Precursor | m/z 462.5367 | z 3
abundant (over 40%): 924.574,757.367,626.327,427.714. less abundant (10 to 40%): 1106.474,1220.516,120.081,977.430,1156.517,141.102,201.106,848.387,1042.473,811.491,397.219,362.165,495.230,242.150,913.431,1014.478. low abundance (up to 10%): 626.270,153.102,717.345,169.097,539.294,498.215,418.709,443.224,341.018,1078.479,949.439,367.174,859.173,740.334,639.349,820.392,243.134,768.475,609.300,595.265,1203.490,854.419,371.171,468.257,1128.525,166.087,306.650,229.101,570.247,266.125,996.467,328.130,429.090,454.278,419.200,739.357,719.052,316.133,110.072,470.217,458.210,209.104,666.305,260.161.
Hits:
1. RQM[+15.9949]REMEENF (90%)
2. RQMREM[+15.9949]EENF (5%)
The site of the modification is ambiguous.
Modifications: oxidation on M3
Chemical formula: C55H88N18O20S2
Calculated monoisotopic mass: 1384.5864 Da
Precursor error: +1.4 ppm
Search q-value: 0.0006
Source protein: Vimentin (VIM, P08670)
Protein positions: 342-351
Observed mass: 1384.588 Da
Ion assignments for the leading candidate: immonium F 120.081; y1 166.087; b5 717.345; a6 820.392; b6 848.387; b7-CH4SO 913.431; a7 949.439; b7 977.430; b8-CH4SO 1042.473; a8 1078.479; b8 1106.474; b9-CH4SO 1156.517; b9-NH3 1203.490; b9 1220.516
Another precursor seems to contribute: APMSAAHQL (2+, m/z 463.23): b2 169.097; y2 260.161; y3 397.219; b5 458.210; y4 468.257; y5 539.294; y6 626.327; b7 666.305; y7 757.367; y8 854.419

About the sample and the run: Species: Homo sapiens. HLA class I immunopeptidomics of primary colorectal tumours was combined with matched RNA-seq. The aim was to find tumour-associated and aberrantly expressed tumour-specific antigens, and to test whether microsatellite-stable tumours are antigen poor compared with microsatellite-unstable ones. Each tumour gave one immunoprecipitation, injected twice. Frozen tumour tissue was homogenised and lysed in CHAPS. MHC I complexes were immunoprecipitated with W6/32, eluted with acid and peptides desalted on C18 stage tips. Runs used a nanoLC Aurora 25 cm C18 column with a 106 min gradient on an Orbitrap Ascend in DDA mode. Sample details: material: primary tumor tissue (colon); clinical group: gastrointestinal stromal tumor; extract: HLA class I peptides (W6/32 immunoprecipitation). No protease step here; the peptides were measured undigested. The data come from Orbitrap Ascend.